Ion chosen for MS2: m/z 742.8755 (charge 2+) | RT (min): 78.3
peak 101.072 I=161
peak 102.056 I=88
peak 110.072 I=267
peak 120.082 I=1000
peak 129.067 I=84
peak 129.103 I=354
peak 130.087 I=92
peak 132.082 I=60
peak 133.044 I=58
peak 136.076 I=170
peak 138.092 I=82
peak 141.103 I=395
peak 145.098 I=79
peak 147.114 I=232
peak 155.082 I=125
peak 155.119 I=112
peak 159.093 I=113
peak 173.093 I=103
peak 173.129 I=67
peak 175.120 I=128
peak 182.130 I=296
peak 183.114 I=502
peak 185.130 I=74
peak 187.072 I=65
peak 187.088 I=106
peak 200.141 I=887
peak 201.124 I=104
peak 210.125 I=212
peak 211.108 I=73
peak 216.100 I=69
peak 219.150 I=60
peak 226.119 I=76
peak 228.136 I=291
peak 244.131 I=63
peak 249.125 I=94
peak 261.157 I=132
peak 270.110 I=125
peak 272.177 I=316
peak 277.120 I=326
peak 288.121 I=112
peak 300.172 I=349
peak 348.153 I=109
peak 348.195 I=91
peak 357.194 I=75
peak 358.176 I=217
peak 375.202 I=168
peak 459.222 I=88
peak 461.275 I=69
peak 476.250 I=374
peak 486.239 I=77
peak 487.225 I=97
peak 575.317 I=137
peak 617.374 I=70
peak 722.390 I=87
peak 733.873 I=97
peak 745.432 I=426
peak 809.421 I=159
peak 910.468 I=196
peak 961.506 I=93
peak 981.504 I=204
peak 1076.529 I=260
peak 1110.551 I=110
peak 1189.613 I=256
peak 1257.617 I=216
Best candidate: QVFEATSFVTNNK, 0.99
Modified residues: none
Elemental formula: C66H101N17O22
Theoretical neutral mass: 1483.7307 Da
Precursor mass error: +3.9 ppm
Matched intensity: 63%
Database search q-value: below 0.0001
Protein: Bifunctional protein GAL10 (GAL10, A0A1D8PCN0)
Observed mass: 1483.736 Da
What each peak is:
peak 101.072 I=161 (a1)
peak 102.056 I=88 (immonium E)
peak 110.072 I=267 (?)
peak 120.082 I=1000 (immonium F)
peak 129.067 I=84 (?)
peak 129.103 I=354 (y1-H2O)
peak 130.087 I=92 (y1-NH3)
peak 132.082 I=60 (?)
peak 133.044 I=58 (?)
peak 136.076 I=170 (?)
peak 138.092 I=82 (?)
peak 141.103 I=395 (?)
peak 145.098 I=79 (internal AT-CO)
peak 147.114 I=232 (y1)
peak 155.082 I=125 (internal AT-H2O)
peak 155.119 I=112 (?)
peak 159.093 I=113 (?)
peak 173.093 I=103 (internal AT)
peak 173.129 I=67 (internal VT-CO)
peak 175.120 I=128 (?)
peak 182.130 I=296 (?)
peak 183.114 I=502 (internal VT-H2O)
peak 185.130 I=74 (?)
peak 187.072 I=65 (?)
peak 187.088 I=106 (?)
peak 200.141 I=887 (a2)
peak 201.124 I=104 (internal VT)
peak 210.125 I=212 (b2-H2O)
peak 211.108 I=73 (b2-NH3)
peak 216.100 I=69 (internal TN)
peak 219.150 I=60 (?)
peak 226.119 I=76 (?)
peak 228.136 I=291 (b2)
peak 244.131 I=63 (y2-NH3)
peak 249.125 I=94 (internal FE-CO)
peak 261.157 I=132 (y2)
peak 270.110 I=125 (?)
peak 272.177 I=316 (?)
peak 277.120 I=326 (internal FE)
peak 288.121 I=112 (?)
peak 300.172 I=349 (?)
peak 348.153 I=109 (?)
peak 348.195 I=91 (internal FVT)
peak 357.194 I=75 (b3-H2O)
peak 358.176 I=217 (b3-NH3)
peak 375.202 I=168 (b3)
peak 459.222 I=88 (y4-NH3)
peak 461.275 I=69 (?)
peak 476.250 I=374 (y4)
peak 486.239 I=77 (b4-H2O)
peak 487.225 I=97 (b4-NH3)
peak 575.317 I=137 (y5)
peak 617.374 I=70 (?)
peak 722.390 I=87 (y6)
peak 733.873 I=97 (precursor-H2O²⁺)
peak 745.432 I=426 (?)
peak 809.421 I=159 (y7)
peak 910.468 I=196 (y8)
peak 961.506 I=93 (?)
peak 981.504 I=204 (y9)
peak 1076.529 I=260 (?)
peak 1110.551 I=110 (b10)
peak 1189.613 I=256 (?)
peak 1257.617 I=216 (y11)

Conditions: The sample was taken from Candida albicans. Sample details: material: isolated mitochondria; extract: FASP trypsin digest. The protein sample was treated with trypsin for digestion. Tandem mass spectra were obtained on LTQ Orbitrap Elite by means of HCD fragmentation.